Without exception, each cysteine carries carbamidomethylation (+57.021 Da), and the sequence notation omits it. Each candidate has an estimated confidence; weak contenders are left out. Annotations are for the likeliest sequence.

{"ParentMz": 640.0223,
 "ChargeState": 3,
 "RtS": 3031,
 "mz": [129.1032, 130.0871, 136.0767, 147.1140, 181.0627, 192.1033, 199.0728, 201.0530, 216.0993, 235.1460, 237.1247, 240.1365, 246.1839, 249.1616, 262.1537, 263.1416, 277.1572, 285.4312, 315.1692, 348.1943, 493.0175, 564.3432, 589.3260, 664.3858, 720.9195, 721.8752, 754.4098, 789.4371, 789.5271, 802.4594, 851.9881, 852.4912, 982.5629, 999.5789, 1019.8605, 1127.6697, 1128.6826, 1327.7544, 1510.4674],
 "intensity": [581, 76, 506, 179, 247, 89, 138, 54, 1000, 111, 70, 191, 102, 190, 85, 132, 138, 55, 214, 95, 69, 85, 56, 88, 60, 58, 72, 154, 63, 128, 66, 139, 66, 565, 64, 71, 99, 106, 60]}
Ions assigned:
  129.1032 y1-H2O
  130.0871 y1-NH3
  136.0767 immonium Y
  147.1140 y1
  199.0728 b2-NH3
  216.0993 b2
  235.1460 int. VY-CO
  246.1839 y2
  249.1616 int. YI-CO
  263.1416 int. VY
  277.1572 int. YI
  315.1692 b3
  348.1943 int. YIA
  564.3432 y10²⁺
  589.3260 y5
  664.3858 y12²⁺
  720.9195 y13²⁺
  789.4371 y7
  802.4594 y14²⁺
  851.9881 y15²⁺
  982.5629 y9-NH3
  999.5789 y9
  1127.6697 y10
  1128.6826 y10 iso1
  1327.7544 y12
Candidates, best first:
1) SQVYIAEKPLSIDDIVK (0.99)
PTMs: none; Theoretical neutral mass: 1917.0459 Da; Precursor mass error: -0.4 ppm; Neutral mass: 1917.045 Da; Specificity: one end was not made by the enzyme; Residues the ladder does not order: S1-Q2, A6-E7, P9-L10, S11-I12, D13-I15

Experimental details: Proteolysis: trypsin. The instrument was Orbitrap Exploris 480, and the fragmentation method was HCD.